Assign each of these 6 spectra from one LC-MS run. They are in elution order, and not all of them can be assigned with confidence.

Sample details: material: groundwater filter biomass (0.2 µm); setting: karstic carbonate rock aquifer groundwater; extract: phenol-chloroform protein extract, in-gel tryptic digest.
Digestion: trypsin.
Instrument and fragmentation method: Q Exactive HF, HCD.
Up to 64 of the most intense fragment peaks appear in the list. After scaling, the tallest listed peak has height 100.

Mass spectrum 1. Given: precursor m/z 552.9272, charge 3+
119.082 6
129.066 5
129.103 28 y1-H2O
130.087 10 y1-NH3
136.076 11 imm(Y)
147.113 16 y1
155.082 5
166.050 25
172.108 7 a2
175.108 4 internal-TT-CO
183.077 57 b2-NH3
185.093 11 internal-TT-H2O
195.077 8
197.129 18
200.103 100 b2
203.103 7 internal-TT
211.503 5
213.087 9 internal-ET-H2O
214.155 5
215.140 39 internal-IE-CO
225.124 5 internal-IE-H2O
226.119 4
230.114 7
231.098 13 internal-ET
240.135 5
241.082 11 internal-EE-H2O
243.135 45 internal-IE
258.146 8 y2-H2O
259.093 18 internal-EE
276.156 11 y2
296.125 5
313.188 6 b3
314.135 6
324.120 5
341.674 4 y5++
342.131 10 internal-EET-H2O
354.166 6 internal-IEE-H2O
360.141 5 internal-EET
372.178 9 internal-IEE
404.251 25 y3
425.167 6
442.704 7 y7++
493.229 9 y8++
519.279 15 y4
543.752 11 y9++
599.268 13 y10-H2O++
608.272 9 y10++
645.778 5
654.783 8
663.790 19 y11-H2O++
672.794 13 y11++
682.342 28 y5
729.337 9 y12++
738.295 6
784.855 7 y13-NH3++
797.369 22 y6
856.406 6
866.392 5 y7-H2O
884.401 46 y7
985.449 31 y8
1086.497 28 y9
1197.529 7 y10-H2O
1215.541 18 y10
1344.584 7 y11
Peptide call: AQIEETTSDYDKEK, 0.75 / none of these, 0.25

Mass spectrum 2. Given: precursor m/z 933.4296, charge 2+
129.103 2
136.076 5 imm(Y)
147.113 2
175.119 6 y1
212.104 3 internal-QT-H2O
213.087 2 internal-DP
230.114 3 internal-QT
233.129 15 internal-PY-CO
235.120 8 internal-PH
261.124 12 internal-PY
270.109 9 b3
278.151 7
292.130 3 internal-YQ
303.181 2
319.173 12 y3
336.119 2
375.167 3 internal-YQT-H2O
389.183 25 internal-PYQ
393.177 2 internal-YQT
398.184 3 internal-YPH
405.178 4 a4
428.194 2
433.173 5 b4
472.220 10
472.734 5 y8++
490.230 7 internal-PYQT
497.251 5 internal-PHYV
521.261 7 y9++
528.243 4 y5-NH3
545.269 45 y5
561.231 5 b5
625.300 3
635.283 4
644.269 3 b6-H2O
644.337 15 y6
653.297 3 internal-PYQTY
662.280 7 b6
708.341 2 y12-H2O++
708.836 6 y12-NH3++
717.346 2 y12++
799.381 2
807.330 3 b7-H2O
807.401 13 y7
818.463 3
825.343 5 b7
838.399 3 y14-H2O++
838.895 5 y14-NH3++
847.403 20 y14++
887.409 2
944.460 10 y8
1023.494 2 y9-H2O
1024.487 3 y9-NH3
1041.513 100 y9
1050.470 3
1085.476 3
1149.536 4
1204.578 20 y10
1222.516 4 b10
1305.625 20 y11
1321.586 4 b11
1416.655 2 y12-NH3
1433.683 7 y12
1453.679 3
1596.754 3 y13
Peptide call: GDPYQTYPHYVPEGSR, 0.75 / none of these, 0.25

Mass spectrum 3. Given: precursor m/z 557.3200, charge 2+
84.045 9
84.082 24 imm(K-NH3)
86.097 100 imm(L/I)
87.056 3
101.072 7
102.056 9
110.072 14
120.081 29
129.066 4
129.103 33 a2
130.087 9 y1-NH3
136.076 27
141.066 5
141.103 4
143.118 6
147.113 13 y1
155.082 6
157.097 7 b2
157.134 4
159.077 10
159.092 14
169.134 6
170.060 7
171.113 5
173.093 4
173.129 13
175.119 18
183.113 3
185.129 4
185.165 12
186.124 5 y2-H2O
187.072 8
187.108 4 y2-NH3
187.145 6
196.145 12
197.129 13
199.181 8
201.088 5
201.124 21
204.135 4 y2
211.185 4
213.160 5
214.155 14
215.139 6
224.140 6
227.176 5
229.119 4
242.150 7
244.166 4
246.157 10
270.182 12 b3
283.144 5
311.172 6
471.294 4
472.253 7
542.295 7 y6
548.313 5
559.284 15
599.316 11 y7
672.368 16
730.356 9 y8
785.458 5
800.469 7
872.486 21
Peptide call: GVLLMGPPGSGK selected as M+1, 0.80 / none of these, 0.20

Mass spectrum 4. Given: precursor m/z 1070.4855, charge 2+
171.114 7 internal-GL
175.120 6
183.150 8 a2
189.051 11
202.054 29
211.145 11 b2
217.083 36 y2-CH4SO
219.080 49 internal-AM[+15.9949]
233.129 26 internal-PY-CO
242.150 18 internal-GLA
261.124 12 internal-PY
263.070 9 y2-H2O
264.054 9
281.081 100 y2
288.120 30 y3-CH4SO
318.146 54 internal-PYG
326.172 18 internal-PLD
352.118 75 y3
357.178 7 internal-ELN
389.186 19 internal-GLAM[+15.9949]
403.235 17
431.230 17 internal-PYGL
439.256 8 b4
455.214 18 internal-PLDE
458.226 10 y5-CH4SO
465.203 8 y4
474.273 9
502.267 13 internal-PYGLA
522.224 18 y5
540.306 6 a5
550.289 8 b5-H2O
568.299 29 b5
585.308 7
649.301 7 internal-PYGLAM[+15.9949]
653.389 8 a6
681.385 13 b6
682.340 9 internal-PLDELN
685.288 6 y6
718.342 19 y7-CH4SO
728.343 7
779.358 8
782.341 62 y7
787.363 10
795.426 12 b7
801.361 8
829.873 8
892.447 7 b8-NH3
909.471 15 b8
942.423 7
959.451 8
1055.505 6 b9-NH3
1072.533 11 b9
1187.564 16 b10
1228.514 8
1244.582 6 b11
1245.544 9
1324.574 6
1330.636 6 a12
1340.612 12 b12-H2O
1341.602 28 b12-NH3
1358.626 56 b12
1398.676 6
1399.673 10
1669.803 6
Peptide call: LPLDELNNYDGNPYGLAM[+15.9949]D, 0.99
Precursor error: +4.6 ppm
Explained intensity: 83%
Bond coverage: 15 of 18

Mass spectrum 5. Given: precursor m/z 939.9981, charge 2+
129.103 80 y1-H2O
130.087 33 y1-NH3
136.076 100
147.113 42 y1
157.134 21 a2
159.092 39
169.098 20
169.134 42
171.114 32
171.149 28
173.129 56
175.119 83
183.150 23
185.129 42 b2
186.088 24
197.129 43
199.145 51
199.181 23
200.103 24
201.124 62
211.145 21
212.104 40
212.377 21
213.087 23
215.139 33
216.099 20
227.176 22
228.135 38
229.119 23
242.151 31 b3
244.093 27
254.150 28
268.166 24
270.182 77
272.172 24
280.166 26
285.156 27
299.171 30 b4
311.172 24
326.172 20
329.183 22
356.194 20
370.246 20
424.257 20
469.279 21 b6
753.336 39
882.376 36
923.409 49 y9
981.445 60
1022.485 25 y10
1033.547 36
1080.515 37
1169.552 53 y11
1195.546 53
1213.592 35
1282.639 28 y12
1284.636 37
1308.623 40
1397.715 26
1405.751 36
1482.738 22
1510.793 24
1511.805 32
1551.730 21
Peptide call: LAGGVAQIFVGAATESEMK, 0.90
Precursor error: +13.8 ppm
Explained intensity: 20%
Bond coverage: 9 of 18

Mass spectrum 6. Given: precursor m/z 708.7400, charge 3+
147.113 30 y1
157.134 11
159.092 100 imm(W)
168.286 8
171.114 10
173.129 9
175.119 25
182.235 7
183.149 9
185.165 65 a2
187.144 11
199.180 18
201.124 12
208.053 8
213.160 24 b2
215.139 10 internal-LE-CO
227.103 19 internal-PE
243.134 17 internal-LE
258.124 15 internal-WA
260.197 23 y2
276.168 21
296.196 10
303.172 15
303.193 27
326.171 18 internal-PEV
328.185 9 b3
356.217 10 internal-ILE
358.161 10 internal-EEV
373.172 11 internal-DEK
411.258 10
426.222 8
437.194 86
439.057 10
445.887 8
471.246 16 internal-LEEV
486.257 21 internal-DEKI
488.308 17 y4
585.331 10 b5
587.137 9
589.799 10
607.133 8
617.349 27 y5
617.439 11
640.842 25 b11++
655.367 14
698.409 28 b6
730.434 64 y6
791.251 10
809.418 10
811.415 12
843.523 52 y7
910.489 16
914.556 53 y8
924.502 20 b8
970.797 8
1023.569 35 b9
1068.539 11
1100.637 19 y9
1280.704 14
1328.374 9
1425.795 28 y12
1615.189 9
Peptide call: LVDEKIPEVWAILEEVIK selected as M+1, 0.99
Explained intensity: 62%
Bond coverage: 13 of 17